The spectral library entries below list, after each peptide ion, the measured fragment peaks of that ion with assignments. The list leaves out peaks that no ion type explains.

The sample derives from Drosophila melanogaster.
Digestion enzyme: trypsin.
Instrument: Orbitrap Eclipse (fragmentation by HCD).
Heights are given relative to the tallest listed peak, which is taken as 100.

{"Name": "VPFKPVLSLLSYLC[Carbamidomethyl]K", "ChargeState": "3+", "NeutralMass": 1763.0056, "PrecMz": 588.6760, "msms": [[147.113,20,"y1"],[169.133,21,"a2"],[197.128,24,"b2"],[276.171,10,"b5-18^2"],[307.144,47,"y2"],[344.196,9,"b3"],[420.228,36,"y3"],[472.290,13,"b4"],[583.290,30,"y4"],[668.415,11,"b6"],[670.322,100,"y5"],[783.406,59,"y6"],[850.519,22,"b8-18"],[868.527,30,"b8"],[896.487,17,"y7"],[981.609,14,"b9"],[983.521,18,"y8"],[1096.600,9,"y9"],[1292.731,15,"y11"]]}
Conf.: 0.99

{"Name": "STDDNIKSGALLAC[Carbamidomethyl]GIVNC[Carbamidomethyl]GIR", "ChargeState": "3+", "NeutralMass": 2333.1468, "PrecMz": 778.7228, "msms": [[157.133,3,"int(AL-28)"],[161.092,5,"a2"],[171.076,4,"b2-18"],[171.112,3,"int(GI)"],[175.119,14,"y1"],[185.128,3,"int(AL)"],[189.086,5,"b2"],[198.087,5,"int(SGA-18)"],[200.139,3,"int(NI-28)"],[216.098,4,"int(SGA)"],[218.059,8,"int(C[Carbamidomethyl]G)"],[227.175,2,"int(LL)"],[228.134,4,"int(NI)"],[232.075,5,"int(AC[Carbamidomethyl])"],[242.149,2,"int(GAL)"],[286.103,3,"b3-18"],[289.096,7,"int(AC[Carbamidomethyl]G)"],[329.182,5,"int(SGAL)"],[331.143,12,"int(C[Carbamidomethyl]GI)"],[344.193,5,"int(KSGA)"],[345.103,3,"int(DDN)"],[345.224,7,"y3"],[402.181,3,"int(LAC[Carbamidomethyl]G)"],[419.141,3,"b4"],[488.229,3,"y4-17"],[505.255,11,"y4"],[515.173,3,"b5-18"],[516.157,5,"b5-17"],[524.755,6,"y9^2"],[533.184,8,"b5"],[551.772,5,"b11^2"],[602.271,7,"y5-17"],[608.315,3,"b12^2"],[618.272,6,"a6"],[619.298,54,"y5"],[628.258,3,"b6-18"],[629.242,9,"b6-17"],[646.267,19,"b6"],[701.341,4,"y6-17"],[718.366,94,"y6"],[774.364,4,"b7"],[831.450,24,"y7"],[844.951,2,"y16^2"],[861.390,4,"b8"],[871.446,4,"y8-17"],[888.471,100,"y8"],[918.414,3,"b9"],[961.459,3,"a10"],[971.442,2,"b10-18"],[972.430,3,"b10-17"],[989.453,27,"b10"],[1031.478,6,"y9-17"],[1048.502,89,"y9"],[1074.543,5,"a11"],[1084.525,4,"b11-18"],[1102.536,42,"b11"],[1119.540,61,"y10"],[1215.621,8,"b12"],[1232.624,10,"y11"],[1286.661,10,"b13"],[1503.713,4,"b15"]]}
Conf.: 0.99

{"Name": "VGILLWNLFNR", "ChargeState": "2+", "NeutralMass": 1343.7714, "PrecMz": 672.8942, "msms": [[120.081,42,"imm(F)"],[129.102,36,"a2"],[159.092,18,"imm(W)"],[175.119,20,"y1"],[270.181,38,"b3"],[284.197,17,"int(GIL)"],[355.271,11,"a4"],[383.266,22,"b4"],[436.229,13,"y3"],[549.315,13,"y4"],[663.356,34,"y5"],[849.435,100,"y6"],[962.519,67,"y7"],[1075.603,45,"y8"]]}
Conf.: 0.99